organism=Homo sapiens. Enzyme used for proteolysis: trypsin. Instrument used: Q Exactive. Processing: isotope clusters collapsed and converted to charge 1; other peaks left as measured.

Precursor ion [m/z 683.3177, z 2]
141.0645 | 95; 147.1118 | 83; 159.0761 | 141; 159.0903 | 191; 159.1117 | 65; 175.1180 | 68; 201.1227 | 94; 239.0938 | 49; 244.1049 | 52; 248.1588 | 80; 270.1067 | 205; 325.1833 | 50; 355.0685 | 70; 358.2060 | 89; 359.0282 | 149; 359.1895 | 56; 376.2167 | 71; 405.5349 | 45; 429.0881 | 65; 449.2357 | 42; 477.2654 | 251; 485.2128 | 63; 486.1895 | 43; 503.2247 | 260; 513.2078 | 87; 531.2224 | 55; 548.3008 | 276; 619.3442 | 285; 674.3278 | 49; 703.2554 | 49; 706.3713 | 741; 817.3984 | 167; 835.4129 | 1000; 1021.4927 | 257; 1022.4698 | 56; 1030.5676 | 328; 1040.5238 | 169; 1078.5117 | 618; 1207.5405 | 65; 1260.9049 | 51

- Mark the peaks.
  - 147.11: y1
- 248.16: y2
- 376.22: y3
- 477.27: y4
- 548.30: y5
- 619.34: y6
- 706.37: y7
- 835.41: y8
- 1021.49: y9
- 1078.51: y10
- 1207.54: y11
- 159.08: b2
- 531.22: b5
- 358.21: y3-H2O
- 359.19: y3-NH3
- 817.40: y8-H2O
- 141.06: b2-H2O
- 270.11: b3-H2O
- 513.21: b5-H2O
- 503.22: a5
- 244.10: internal GW
- 159.09: immonium W

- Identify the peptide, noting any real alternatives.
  {"GTEGWESAATQTK": "99%"}

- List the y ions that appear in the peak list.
  y1, y2, y3, y4, y5, y6, y7, y8, y9, y10 and y11.